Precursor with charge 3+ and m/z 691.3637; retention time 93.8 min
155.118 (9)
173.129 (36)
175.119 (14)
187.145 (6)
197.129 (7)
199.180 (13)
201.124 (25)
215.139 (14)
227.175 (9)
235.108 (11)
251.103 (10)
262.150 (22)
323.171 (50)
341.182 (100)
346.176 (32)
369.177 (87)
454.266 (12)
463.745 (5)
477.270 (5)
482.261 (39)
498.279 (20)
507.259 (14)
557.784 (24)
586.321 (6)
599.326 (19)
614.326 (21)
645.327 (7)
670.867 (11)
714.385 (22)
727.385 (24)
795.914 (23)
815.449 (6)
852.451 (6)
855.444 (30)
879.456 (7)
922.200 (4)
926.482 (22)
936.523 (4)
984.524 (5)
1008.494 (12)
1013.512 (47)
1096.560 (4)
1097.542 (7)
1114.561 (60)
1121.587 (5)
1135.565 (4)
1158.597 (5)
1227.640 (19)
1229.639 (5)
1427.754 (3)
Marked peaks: a4 at 341.182, b4 at 369.177, y10 at 1114.561, y9 at 1013.512, b5 at 482.261, internal-SI-CO at 173.129, y7 at 855.444, internal-SI at 201.124, y10++ at 557.784, y6 at 727.385, y14++ at 795.914, y13++ at 714.385, y2 at 262.150, y8 at 926.482, y11++ at 614.326, y4 at 498.279, y5 at 599.326, y11 at 1227.640, internal-LT at 215.139, y9++ at 507.259, y1 at 175.119, internal-IL-CO at 199.180, a5 at 454.266, y12++ at 670.867, internal-YS at 251.103, internal-IL at 227.175, internal-LT-H2O at 197.129, y10-NH3 at 1097.542, b6 at 645.327, internal-LT-CO at 187.145, y15++ at 852.451, internal-SILY at 477.270, y8++ at 463.745, y13 at 1427.754
Top candidate: (pyro)-QGSILYSLLTSAQQTHVSR, probability 0.99
Modifications: cyclisation to pyroglutamate on the N-terminus; Elemental formula: C90H146N26O30; Theoretical neutral mass: 2071.0698 Da; Mass error: -0.3 ppm; Explained intensity: 82%; Backbone bonds with an ion: 14 of 18; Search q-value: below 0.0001; Organism: Mus musculus; Precursor neutral mass: 2071.069 Da

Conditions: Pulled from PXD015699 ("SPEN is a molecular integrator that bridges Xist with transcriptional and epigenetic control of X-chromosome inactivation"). Organism: Mus musculus. Conditions of this sample: material: nuclear extract; extract: GFP-trap immunoprecipitate. Digest: trypsin. The spectra come from Q Exactive HF-X, and fragmentation was by HCD.